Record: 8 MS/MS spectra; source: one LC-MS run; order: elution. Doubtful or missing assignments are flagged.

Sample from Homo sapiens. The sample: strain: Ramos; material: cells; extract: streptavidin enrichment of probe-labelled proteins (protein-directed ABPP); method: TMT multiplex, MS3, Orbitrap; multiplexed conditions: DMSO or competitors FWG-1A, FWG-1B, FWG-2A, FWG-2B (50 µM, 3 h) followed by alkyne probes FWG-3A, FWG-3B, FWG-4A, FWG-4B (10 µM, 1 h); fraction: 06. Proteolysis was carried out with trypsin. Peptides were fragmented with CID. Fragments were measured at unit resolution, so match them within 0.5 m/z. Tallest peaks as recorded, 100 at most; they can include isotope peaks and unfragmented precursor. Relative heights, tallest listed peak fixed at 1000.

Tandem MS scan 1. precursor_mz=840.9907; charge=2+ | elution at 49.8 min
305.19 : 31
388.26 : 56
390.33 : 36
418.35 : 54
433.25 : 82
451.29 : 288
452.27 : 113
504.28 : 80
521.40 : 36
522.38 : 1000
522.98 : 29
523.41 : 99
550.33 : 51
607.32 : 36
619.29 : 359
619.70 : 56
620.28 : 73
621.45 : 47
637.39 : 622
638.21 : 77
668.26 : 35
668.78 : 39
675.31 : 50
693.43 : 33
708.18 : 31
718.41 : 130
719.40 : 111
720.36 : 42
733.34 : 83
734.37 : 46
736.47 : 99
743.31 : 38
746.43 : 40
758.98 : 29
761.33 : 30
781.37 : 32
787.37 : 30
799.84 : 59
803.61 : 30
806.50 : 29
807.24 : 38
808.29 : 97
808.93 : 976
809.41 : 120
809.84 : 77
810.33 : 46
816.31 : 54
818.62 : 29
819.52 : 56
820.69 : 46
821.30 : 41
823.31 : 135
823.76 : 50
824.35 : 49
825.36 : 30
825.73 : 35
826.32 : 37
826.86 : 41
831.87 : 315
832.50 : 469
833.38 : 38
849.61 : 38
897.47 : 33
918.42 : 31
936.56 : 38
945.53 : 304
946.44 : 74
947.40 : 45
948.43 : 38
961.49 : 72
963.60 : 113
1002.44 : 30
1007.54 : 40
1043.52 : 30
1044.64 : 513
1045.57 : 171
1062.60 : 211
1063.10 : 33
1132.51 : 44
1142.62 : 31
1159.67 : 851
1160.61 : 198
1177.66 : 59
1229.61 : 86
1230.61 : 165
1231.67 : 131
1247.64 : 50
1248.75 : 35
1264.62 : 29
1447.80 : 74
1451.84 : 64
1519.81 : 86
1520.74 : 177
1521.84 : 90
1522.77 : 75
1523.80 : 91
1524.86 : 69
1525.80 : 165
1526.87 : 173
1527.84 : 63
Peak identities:
- 522.38: y2+
- 1159.67: b8+
- 637.39: y3+
- 1044.64: b7+
- 619.29: b3+
- 831.87: p-H2O++
- 945.53: b6+
- 451.29: y1+
- 1062.60: y7+
- 1045.57: b7+ isotope
- 1230.61: b9+
- 718.41: b4+
- 963.60: y6+
- 452.27: y1+ isotope
- 736.47: y4+
- 433.25: b1+
- 504.28: b2+
- 638.21: y3+ isotope
- 946.44: b6+ isotope
- 1177.66: y8+
- 849.61: y5+
- 1142.62: b8-NH3+
First choice: [TMTpro]-QADVNLVN[Deamidated]AK[TMTpro]
Probability correct: 99%
PTMs: a TMTpro tag on the N-terminus, deamidation on N8 and a TMTpro tag on K10; Taxon: Homo sapiens; Neutral mass: 1679.967 Da

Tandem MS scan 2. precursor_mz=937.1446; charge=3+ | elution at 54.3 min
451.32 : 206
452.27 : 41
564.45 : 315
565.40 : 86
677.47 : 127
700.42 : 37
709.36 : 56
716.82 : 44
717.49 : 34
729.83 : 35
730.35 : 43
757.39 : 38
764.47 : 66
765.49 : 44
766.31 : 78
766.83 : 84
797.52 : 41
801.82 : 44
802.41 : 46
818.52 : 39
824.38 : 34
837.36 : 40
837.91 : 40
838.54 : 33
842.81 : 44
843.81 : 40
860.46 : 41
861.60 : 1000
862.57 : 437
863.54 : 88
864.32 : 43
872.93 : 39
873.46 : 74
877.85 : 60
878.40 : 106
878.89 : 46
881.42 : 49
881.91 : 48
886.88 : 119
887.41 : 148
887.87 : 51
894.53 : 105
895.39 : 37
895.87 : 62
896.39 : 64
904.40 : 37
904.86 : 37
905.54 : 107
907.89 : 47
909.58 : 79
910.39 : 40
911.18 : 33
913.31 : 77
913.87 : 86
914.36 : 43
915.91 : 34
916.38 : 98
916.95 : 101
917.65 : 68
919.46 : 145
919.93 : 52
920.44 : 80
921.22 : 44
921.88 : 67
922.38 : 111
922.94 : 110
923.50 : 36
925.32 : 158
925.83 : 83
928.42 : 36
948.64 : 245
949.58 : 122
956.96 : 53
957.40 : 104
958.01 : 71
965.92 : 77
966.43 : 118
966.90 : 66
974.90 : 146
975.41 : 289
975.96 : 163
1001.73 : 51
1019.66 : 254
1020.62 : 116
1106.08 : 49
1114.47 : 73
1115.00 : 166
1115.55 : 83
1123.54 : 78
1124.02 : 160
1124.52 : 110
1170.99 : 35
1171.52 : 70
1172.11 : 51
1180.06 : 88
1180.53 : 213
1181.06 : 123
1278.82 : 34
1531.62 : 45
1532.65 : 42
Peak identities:
- 861.60: y5+
- 862.57: y5+ isotope
- 564.45: y2+
- 975.41: b20++
- 1019.66: y7+
- 948.64: y6+
- 1180.53: b24++
- 451.32: y1+
- 1115.00: b23-NH3++ or b23-H2O++
- 677.47: y3+
- 949.58: y6+ isotope
- 886.88: b18-H2O++
- 1020.62: y7+ isotope
- 565.40: y2+ isotope
- 766.83: b15++
- 1123.54: b23++
- 764.47: y4+
- 1531.62: b15+
- 716.82: b14++
- 730.35: b8-H2O+
- 1532.65: b15+ isotope
- 452.27: y1+ isotope
- 1278.82: y10+
First choice: SSSSSSQPEHSAM[Oxidation]LVSTAASPSLIK[TMTpro]
Probability correct: 98%
PTMs: oxidation on M13 and a TMTpro tag on K25; Taxon: Homo sapiens; Neutral mass: 2808.412 Da

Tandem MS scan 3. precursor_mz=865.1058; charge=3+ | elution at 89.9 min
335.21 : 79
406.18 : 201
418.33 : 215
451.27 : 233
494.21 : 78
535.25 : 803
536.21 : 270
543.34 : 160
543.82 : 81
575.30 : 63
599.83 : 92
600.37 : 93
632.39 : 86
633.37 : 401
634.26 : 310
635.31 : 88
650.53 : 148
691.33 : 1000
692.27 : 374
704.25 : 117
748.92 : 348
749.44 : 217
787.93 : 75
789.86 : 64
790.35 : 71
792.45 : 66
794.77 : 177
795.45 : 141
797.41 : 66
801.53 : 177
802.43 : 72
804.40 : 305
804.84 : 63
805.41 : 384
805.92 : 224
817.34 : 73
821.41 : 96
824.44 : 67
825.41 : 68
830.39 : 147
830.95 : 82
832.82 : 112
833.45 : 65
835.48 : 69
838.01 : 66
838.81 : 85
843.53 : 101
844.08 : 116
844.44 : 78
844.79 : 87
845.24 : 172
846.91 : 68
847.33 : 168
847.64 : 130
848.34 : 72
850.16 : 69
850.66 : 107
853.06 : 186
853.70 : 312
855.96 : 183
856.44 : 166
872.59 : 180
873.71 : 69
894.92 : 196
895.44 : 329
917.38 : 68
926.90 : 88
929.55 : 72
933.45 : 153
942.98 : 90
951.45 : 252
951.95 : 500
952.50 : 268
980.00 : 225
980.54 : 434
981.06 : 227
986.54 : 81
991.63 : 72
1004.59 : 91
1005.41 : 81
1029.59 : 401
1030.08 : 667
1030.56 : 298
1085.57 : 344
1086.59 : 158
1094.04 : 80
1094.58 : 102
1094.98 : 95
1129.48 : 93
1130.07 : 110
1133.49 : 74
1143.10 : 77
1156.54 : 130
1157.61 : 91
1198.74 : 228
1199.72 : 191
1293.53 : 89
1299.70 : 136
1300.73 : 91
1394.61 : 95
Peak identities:
- 691.33: y6+
- 535.25: y4+
- 951.95: b16++
- 633.37: b3+
- 1029.59: b18++
- 692.27: y6+ isotope
- 1085.57: b9+
- 895.44: b15++
- 634.26: y5+
- 804.40: y7+
- 536.21: y4+ isotope
- 1198.74: b10+
- 980.00: b17++
- 418.33: b1+
- 406.18: y3+
- 1199.72: b10+ isotope
- 872.59: b6+
- 801.53: b5+
- 1086.59: b9+ isotope
- 933.45: y8+
- 650.53: b11++
- 830.39: b14++
- 1299.70: b11+
- 1130.07: b20++
- 821.41: b14-H2O++
- 1394.61: y12+
- 1004.59: y9+
- 1300.73: b11+ isotope
- 1293.53: y11+
- 635.31: y5+ isotope
- 986.54: b8+
- 1094.04: b19++
- 335.21: y2+
- 1133.49: y10+
- 802.43: b5+ isotope
- 929.55: b7+
- 873.71: b6+ isotope
First choice: [TMTpro]-LSQPAAGGVLTC[Carbamidomethyl]EAELGVEAC[Carbamidomethyl]R picked at isotope +1
Probability correct: 99%
PTMs: a TMTpro tag on the N-terminus, carbamidomethylation on C12 and carbamidomethylation on C21; Taxon: Homo sapiens; Neutral mass: 2592.296 Da (M+1 peak)

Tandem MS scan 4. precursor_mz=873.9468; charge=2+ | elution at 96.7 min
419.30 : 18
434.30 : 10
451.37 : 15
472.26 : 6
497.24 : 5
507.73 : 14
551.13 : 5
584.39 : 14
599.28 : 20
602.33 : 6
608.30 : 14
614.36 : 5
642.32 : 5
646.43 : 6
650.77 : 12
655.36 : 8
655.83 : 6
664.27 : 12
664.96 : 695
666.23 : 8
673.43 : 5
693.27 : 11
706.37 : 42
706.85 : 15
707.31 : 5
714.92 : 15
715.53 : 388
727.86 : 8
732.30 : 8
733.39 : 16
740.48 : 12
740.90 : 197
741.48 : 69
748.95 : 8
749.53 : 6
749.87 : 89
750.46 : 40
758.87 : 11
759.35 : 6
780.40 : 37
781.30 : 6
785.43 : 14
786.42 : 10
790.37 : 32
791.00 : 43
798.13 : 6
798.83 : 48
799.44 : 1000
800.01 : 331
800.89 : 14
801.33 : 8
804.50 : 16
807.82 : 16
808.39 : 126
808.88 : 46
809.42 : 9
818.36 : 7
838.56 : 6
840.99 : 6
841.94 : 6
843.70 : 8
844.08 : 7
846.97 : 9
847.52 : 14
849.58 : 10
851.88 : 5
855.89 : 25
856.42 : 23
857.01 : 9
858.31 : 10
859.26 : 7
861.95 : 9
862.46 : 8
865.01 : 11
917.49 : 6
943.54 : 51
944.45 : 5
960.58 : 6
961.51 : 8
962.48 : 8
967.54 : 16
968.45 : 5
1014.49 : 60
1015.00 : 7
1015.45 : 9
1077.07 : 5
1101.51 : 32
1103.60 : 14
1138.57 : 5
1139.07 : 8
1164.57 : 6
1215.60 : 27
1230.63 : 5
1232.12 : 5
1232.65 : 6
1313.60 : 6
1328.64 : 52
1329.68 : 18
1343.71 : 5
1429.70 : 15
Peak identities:
- 1014.49: b6+
- 1328.64: b9+
- 943.54: b5+
- 780.40: b4+
- 1101.51: b7+
- 1215.60: b8+
- 1329.68: b9+ isotope
- 781.30: b4+ isotope
- 944.45: b5+ isotope
First choice: [TMTpro]-EM[Oxidation]AQYASNITSVL
Probability correct: 90%
PTMs: a TMTpro tag on the N-terminus and oxidation on M2; Taxon: Homo sapiens; Neutral mass: 1745.879 Da

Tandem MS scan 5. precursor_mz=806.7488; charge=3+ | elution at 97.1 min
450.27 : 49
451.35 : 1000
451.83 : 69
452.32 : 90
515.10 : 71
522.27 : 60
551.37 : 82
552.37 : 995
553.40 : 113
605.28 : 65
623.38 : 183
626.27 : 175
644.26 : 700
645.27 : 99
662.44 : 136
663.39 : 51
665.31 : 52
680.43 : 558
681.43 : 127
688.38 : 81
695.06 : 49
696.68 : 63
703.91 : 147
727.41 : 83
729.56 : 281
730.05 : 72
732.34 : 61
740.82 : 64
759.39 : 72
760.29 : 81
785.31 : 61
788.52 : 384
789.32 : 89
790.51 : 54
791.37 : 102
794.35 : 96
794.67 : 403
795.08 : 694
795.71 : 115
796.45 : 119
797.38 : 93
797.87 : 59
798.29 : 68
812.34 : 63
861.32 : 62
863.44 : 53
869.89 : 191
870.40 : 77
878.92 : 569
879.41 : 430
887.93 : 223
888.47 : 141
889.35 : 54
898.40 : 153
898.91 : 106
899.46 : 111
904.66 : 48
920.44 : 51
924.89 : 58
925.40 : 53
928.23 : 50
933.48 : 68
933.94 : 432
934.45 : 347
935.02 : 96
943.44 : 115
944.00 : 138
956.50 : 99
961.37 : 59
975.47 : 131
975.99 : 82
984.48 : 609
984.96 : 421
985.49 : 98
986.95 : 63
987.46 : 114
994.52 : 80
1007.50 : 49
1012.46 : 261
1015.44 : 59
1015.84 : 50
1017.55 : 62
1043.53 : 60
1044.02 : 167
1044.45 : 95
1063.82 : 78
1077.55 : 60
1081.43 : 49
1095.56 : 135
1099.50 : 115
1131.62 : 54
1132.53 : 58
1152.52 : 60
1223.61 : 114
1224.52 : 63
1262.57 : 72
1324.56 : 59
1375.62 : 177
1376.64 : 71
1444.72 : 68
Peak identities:
- 451.35: y1+
- 552.37: y2+
- 644.26: b7+
- 795.08: y12-H2O++
- 984.48: b20++
- 680.43: y4+
- 933.94: b19++
- 1012.46: b11+
- 887.93: y14++
- 869.89: b17++
- 623.38: y3+
- 1375.62: b14+
- 626.27: b7-H2O+
- 1044.02: y18-H2O++
- 898.40: b18++
- 703.91: y10++
- 662.44: y4-H2O+
- 975.47: b20-H2O++
- 681.43: y4+ isotope
- 796.45: b16-H2O++
- 1099.50: b12+
- 943.44: y15-H2O++
- 553.40: y2+ isotope
- 645.27: b7+ isotope
- 956.50: y6+
- 794.35: b9-H2O+
- 688.38: b14++
- 760.29: y11++
- 1262.57: b13+
- 1376.64: b14+ isotope
- 1444.72: b15-H2O+
- 812.34: b9+
- 522.27: y7++
- 1043.53: y7+
- 450.27: b10++
First choice: VDVGGSEPASLSYLSFEGATK[TMTpro]
Probability correct: 99%
PTMs: a TMTpro tag on K21; Taxon: Homo sapiens; Neutral mass: 2417.225 Da

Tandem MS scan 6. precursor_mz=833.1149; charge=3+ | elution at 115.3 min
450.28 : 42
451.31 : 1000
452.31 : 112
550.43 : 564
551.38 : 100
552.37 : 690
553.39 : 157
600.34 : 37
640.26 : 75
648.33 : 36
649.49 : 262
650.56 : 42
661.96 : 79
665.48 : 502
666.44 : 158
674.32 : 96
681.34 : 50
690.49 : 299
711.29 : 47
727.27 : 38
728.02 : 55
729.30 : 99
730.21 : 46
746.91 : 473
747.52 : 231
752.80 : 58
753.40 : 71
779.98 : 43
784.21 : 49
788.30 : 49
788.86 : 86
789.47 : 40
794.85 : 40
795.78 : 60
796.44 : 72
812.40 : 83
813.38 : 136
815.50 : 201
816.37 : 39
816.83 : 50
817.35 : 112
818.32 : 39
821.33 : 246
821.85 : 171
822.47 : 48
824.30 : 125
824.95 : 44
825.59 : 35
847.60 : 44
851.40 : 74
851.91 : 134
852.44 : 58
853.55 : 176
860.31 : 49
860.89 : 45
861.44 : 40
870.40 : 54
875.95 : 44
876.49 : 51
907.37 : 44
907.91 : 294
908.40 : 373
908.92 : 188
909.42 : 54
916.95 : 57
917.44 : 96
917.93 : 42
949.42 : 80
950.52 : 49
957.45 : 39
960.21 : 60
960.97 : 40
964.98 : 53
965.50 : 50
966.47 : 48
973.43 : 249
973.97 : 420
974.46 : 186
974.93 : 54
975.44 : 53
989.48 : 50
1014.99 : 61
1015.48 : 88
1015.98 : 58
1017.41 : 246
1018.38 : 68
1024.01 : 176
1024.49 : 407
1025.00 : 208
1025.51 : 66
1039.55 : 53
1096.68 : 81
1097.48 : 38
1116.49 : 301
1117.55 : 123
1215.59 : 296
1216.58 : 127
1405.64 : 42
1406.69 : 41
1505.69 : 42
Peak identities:
- 451.31: y1+
- 552.37: y2+
- 665.48: y3+
- 973.97: b18++
- 1024.49: b19++
- 907.91: b17-H2O++
- 666.44: y3+ isotope
- 553.39: y2+ isotope
- 452.31: y1+ isotope
- 817.35: b15++
- 729.30: b6+
- 917.44: b17++
- 788.86: b14++
- 949.42: b8+
- 950.52: b8+ isotope
- 730.21: b6+ isotope
- 1405.64: b12+
- 1406.69: b12+ isotope
- 600.34: b5+
First choice: ELEDLEGYQNTIVAGSLITK[TMTpro]
Probability correct: 90%
PTMs: a TMTpro tag on K20; Taxon: Homo sapiens; Neutral mass: 2496.323 Da

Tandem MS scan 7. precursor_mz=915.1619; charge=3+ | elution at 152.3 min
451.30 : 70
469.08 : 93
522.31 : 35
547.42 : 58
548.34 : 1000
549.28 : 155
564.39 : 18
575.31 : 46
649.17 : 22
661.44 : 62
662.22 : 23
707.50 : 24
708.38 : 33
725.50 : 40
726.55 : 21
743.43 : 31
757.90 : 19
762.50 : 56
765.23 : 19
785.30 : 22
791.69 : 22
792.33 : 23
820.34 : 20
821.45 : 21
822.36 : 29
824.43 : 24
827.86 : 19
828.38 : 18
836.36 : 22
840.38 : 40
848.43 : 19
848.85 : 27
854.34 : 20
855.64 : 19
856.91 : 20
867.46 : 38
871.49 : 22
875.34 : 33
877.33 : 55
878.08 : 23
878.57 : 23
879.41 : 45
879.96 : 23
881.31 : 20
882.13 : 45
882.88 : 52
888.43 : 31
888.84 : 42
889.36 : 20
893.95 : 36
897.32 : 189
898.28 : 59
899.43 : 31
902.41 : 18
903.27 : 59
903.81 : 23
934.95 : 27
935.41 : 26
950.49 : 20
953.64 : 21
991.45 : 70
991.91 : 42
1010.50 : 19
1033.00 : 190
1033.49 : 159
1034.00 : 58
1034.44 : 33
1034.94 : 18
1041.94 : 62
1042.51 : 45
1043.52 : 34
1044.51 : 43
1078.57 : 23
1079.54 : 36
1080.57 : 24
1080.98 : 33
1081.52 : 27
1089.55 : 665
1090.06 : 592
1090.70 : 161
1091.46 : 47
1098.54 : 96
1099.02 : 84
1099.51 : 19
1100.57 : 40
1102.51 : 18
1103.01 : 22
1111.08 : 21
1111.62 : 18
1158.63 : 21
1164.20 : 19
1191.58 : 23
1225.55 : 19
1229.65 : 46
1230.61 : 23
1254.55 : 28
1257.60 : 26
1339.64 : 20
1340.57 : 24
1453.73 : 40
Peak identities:
- 548.34: y2+
- 1089.55: y7+ or b20-H2O++
- 1033.00: b19-H2O++
- 549.28: y2+ isotope
- 1098.54: b20++
- 451.30: y1+
- 661.44: y3+
- 762.50: y4+
- 1229.65: b11+
- 1100.57: b10+
- 725.50: b7+
- 840.38: b8+
- 708.38: b7-NH3+
- 934.95: b17++
- 1230.61: b11+ isotope
- 726.55: b7+ isotope
- 953.64: b9+
- 1158.63: y18++
First choice: NLEALALDLM[Oxidation]EPEQAVDLTLPK[TMTpro]
Probability correct: 99%
PTMs: oxidation on M10 and a TMTpro tag on K22; Taxon: Homo sapiens; Neutral mass: 2742.464 Da

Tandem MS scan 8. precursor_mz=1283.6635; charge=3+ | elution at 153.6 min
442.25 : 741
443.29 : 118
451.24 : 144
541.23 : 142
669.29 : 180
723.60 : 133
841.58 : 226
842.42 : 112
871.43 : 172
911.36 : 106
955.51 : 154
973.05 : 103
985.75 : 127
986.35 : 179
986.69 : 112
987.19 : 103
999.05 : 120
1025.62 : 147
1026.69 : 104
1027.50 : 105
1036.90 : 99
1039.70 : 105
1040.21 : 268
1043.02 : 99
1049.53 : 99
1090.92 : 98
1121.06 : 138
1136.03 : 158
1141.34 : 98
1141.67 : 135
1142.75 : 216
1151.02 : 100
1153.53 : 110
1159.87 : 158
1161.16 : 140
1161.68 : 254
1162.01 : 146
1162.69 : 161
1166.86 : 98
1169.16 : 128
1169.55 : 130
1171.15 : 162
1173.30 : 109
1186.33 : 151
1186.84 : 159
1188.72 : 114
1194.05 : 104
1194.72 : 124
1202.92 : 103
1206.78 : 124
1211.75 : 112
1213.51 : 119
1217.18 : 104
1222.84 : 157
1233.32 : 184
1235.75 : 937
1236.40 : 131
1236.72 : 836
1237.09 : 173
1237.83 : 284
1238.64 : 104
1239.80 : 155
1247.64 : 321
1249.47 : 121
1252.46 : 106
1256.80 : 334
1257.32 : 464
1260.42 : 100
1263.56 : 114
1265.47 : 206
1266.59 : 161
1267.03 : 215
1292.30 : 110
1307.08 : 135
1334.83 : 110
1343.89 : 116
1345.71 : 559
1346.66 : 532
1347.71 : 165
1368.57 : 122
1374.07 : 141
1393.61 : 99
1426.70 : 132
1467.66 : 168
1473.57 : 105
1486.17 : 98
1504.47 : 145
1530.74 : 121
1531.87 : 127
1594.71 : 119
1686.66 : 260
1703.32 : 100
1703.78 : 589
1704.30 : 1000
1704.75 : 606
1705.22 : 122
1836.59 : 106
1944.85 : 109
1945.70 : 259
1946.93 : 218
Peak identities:
- 1235.75: y12+
- 442.25: y4+
- 1703.78: b29++
- 1345.71: b10+
- 1346.66: b10+ isotope
- 1257.32: b20++
- 841.58: y8+
- 669.29: y6+
- 1025.62: y10+
- 541.23: y5+
- 1307.08: b21++
- 1531.87: b12+ isotope
- 1530.74: b12+
- 443.29: y4+ isotope
- 842.42: y8+ isotope
- 1334.83: y13+
- 1026.69: y10+ isotope
- 973.05: b16++
First choice: [TMTpro]-AVENTVQEAVGQDEAVYM[Oxidation]EEVPLALTAQVPGLR picked at isotope +2
Probability correct: 80%
Competing matches: [TMTpro]-AVEN[Deamidated]TVQEAVGQDEAVYM[Oxidation]EEVPLALTAQVPGLR picked at isotope +1 (5%)
Taxon: Homo sapiens; Neutral mass: 3847.969 Da (M+2 peak)